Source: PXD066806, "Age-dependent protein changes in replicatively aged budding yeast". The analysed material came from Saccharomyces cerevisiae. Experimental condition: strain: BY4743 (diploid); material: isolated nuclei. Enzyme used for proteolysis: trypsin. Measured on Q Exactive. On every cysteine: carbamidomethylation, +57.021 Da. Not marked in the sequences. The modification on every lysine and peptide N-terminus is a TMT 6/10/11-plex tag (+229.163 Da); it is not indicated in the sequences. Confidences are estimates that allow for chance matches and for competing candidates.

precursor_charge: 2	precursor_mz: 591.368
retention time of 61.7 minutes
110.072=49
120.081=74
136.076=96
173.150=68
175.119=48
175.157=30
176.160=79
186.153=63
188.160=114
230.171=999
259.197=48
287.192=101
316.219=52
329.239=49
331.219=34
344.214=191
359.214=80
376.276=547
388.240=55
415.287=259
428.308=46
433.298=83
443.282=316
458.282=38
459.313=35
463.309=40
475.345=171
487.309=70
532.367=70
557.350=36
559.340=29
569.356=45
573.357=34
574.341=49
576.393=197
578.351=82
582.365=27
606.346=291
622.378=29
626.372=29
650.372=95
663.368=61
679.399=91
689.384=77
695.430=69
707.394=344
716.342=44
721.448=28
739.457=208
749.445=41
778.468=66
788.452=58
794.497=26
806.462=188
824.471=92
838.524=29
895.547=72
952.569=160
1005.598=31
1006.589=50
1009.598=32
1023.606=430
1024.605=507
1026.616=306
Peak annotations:
mz,ion
376.276,y1 +K
433.298,y2 +G
532.367,y3 +V
695.430,y4 +Y
794.497,y5 +V
895.547,y6 +T
287.192,b1 +G
388.240,b2 +T
487.309,b3 +V
650.372,b4 +Y
749.445,b5 +V
806.462,b6 +G
415.287,y2-H2O
788.452,b6-H2O
259.197,a1
459.313,a3
622.378,a4
721.448,a5
778.468,a6
582.365,prec-H2O^2
136.076,imm. Y
230.171,whole tag
Peptide call: GTVYVGK (99%)
Formula: C49[13C]8H94N10[15N]2O14
Share of listed intensity explained: 39%
Bond coverage: 6 of 6
Order not fixed by the main ion series: none